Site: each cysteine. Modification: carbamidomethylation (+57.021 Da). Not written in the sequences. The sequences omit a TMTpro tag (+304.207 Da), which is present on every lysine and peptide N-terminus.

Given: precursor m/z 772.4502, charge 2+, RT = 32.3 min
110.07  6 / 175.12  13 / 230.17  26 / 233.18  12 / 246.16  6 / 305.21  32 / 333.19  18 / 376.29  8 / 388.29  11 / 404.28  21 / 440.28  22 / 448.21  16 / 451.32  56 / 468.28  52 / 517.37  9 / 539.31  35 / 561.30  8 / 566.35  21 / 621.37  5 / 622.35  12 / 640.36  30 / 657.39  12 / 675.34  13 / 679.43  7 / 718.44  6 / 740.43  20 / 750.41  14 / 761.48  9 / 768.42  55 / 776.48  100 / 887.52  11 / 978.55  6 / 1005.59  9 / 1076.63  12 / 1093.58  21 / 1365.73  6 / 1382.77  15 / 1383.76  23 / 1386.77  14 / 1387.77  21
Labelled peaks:
451.32  y1
566.35  y2
679.43  y3
776.48  y4
1005.59  y6
1076.63  y7
468.28  b1
539.31  b2
640.36  b3
768.42  b4
978.55  b6
1093.58  b7
887.52  y5-NH3
622.35  b3-H2O
750.41  b4-H2O
440.28  a1
305.21  tag ion
Best match: YATQPLDK
Match confidence: confident, 99%
Modifications: only the fixed ones; Theoretical neutral mass: 1542.8903 Da; Error: -2.9 ppm; Explained intensity: 63%; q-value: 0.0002; Stretches of unproven order: none

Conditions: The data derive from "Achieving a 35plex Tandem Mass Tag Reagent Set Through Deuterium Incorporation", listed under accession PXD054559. The analysed material came from Homo sapiens. Sample conditions: material: cells. Digestion: trypsin. Fragmentation was done with HCD.